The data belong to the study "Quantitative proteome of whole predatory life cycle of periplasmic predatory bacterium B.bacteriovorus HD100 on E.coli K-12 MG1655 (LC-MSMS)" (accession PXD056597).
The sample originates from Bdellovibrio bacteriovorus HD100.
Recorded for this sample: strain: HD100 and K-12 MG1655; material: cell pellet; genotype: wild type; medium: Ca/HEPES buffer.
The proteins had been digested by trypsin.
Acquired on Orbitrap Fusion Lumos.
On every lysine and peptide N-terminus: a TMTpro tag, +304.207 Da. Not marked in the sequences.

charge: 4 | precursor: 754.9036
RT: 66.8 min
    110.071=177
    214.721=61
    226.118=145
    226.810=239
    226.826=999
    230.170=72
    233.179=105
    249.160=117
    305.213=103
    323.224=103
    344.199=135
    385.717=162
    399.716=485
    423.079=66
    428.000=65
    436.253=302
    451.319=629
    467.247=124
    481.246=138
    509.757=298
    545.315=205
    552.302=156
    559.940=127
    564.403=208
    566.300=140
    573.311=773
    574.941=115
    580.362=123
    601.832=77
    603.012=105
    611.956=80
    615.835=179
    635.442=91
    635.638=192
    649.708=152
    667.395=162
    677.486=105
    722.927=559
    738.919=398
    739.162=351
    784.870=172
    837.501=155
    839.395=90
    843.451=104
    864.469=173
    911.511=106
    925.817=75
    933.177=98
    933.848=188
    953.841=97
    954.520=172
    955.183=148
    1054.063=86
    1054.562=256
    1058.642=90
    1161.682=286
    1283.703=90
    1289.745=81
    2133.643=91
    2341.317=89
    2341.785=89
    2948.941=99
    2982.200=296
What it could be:
1. MHPQYGLVIM[Oxidation]NNHPNISDAIK (0.99)
Modifications: oxidation on M10
Error: -2.2 ppm
Cleavages seen: 12 of 20
Source protein: HD-GYP hydrolase domain containing protein (Bd2325, Q6MKR0)
Precursor neutral mass: 3015.585 Da
Order not fixed by the main ion series: P3-Q4, I9-H13, P14-I16, S17-D18
Fragment ions:
  451.32 y1
  564.40 y2
  635.44 y3
  837.50 y5
  1161.68 y8
  436.25 b1
  573.31 b2
  399.72 b4(2+)
  481.25 b5(2+)
  509.76 b6(2+)
  566.30 b7(2+)
  615.84 b8(2+)
  545.32 a2
  110.07 Imm-H
  305.21 intact tag